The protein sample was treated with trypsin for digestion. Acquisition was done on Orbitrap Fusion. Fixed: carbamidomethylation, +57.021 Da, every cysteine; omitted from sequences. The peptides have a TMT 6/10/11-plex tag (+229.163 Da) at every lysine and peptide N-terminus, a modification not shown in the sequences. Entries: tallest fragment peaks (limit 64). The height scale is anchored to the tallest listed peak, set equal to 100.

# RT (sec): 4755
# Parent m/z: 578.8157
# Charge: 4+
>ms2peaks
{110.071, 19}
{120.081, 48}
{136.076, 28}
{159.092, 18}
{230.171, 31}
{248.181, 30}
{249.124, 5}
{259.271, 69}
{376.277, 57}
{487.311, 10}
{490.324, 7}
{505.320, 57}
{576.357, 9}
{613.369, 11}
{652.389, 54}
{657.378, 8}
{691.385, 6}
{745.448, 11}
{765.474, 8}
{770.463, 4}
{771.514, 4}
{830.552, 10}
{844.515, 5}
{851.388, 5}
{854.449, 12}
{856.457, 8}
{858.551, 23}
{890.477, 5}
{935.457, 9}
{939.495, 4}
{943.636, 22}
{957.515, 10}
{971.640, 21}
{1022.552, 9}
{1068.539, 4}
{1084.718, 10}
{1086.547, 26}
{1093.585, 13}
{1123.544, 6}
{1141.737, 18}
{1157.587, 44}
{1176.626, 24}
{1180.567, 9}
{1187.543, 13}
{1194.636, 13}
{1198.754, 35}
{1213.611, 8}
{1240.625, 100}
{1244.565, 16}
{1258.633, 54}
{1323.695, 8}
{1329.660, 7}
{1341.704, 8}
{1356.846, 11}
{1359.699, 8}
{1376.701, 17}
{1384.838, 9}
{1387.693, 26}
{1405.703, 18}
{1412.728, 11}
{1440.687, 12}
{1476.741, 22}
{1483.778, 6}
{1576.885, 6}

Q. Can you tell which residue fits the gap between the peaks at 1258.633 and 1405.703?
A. Taking the difference yields 147.070, in agreement with phenylalanine (F), residue mass 147.068.

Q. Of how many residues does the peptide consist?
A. Its length is 16 residues.

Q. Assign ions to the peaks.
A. [(1240.625, "b(9)-H2O"), (505.320, "y(2)"), (376.277, "y(1)"), (1258.633, "b(9)"), (652.389, "y(3)"), (120.081, "imm F"), (1157.587, "b(8)"), (230.171, "tag ion"), (1387.693, "b(10)-H2O"), (1086.547, "b(7)"), (1476.741, "b(11)"), (110.071, "imm H"), (1405.703, "b(10)"), (1194.636, "b(9)-CH4SO"), (1093.585, "b(8)-CH4SO"), (487.311, "y(2)-H2O"), (1022.552, "b(7)-CH4SO"), (765.474, "y(4)"), (856.457, "b(5)"), (1341.704, "b(10)-CH4SO"), (1483.778, "b(12)-CH4SO"), (249.124, "int TF"), (1068.539, "b(7)-H2O"), (939.495, "b(6)-H2O")]

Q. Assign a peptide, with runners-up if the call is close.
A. HM(ox)TQITEATFAALFEK
P(correct): 0.99
Also possible: n/a